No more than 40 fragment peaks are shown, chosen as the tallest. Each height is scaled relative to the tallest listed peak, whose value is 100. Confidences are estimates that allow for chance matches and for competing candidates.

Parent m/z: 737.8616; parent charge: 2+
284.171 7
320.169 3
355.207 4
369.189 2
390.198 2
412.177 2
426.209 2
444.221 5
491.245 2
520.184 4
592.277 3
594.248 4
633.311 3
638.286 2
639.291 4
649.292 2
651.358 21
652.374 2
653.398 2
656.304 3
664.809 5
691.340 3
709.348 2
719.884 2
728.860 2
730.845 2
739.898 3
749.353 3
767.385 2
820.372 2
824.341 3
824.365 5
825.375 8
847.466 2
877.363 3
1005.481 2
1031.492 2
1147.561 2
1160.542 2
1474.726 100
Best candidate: WKEHQDPQAAHK (confident)
Intensity explained: 26% | Bonds covered: 7 of 11 | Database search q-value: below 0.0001 | Source protein: RNA polymerase sigma factor RpoH (rpoH, B8H3C3) | Residues whose order the peaks leave open: W1-K2, H4-Q5, P7-A9
Assigned peaks: 284.171 = y2, 355.207 = y3, 426.209 = b3-H2O, 444.221 = b3, 651.358 = y6, 664.809 = b11(2+), 709.348 = b5, 728.860 = precursor-H2O(2+), 749.353 = y7-NH3, 824.365 = b6, 1031.492 = y9, 1160.542 = y10

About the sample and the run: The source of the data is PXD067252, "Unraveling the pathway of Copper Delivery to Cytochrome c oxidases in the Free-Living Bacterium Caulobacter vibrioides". Source organism: Caulobacter vibrioides NA1000. Sample conditions: strain: NA1000; material: whole cells. The digest was prepared with trypsin. Analysis was carried out on timsTOF Pro.